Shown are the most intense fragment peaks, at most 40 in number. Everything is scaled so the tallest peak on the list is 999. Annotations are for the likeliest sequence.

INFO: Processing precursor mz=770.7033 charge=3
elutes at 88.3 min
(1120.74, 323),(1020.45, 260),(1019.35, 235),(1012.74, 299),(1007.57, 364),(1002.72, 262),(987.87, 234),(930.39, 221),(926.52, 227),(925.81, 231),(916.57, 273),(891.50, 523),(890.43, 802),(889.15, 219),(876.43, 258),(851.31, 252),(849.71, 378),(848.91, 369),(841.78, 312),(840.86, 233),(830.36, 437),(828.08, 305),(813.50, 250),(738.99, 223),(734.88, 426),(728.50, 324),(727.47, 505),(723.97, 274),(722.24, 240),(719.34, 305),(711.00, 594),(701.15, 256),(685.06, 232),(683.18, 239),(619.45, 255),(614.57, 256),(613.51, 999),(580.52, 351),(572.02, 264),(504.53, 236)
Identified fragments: 613.51 y5; 727.47 y6; 890.43 y7; 916.57 y16²⁺; 1007.57 b9; 504.53 b9²⁺; 1120.74 b10; 711.00 b13²⁺; 849.71 b15²⁺; 889.15 b16-H2O²⁺; 614.57 y5 13C; 891.50 y7 13C
Call: M[Oxidation]ESDRTLSALGNEYNPDILR (90%)
Mods: oxidation on M1
Calculated monoisotopic mass: 2309.0958 Da
Error: -3.3 ppm
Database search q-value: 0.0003
Protein's organism: Haloferax volcanii
Observed mass: 2309.088 Da

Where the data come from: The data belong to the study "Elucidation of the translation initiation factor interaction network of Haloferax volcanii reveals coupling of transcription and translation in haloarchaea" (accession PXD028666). The biological material was derived from Haloferax volcanii. The peptides come from proteins digested with trypsin. Spectra were recorded on LTQ Orbitrap Velos using CID fragmentation. Fragment tolerance: 0.5 m/z.